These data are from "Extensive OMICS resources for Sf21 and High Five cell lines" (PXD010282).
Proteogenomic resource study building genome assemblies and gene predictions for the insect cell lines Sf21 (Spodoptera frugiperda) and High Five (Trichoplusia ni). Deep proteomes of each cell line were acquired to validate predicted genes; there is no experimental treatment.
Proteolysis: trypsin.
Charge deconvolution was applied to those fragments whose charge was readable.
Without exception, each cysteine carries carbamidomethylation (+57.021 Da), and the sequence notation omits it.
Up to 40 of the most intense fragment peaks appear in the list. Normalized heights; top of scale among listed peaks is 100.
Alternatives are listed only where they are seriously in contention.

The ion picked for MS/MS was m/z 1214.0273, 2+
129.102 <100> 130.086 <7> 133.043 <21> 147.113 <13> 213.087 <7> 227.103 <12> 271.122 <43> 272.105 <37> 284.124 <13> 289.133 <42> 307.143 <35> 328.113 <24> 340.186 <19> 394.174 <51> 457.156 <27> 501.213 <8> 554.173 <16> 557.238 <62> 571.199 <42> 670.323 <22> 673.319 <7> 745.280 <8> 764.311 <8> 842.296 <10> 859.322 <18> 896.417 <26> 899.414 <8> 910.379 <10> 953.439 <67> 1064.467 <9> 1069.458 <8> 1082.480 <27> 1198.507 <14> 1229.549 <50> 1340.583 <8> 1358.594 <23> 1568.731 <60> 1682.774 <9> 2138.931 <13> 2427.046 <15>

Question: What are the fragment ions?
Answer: 129.102 [y1-H2O] | 130.086 [y1-NH3] | 133.043 [a1] | 147.113 [y1] | 213.087 [internal PD] | 227.103 [internal PE] | 271.122 [b2-H2O] | 272.105 [b2-NH3] | 284.124 [internal EGP] | 289.133 [b2] | 307.143 [y2] | 328.113 [internal PDD] | 340.186 [internal PLE] | 394.174 [y3] | 457.156 [internal PDDE] | 501.213 [b4] | 557.238 [y4] | 571.199 [internal PDDEN] | 670.323 [y5] | 673.319 [internal PLEFEG] | 745.280 [b6] | 842.296 [b7-NH3] | 859.322 [b7] | 896.417 [y7] | 953.439 [y8] | 1064.467 [y9-H2O] | 1069.458 [b9] | 1082.480 [y9] | 1198.507 [b10] | 1229.549 [y10] | 1340.583 [y11-H2O] | 1358.594 [y11] | 1568.731 [y13] | 1682.774 [y14] | 2138.931 [y18] | 2427.046 [p]

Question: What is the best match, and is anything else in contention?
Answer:
#1 CKPDDENPLEFEGPEIYSCK	almost certain

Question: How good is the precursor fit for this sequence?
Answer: The mass error is -0.2 ppm, as the calculated m/z is 1214.0276.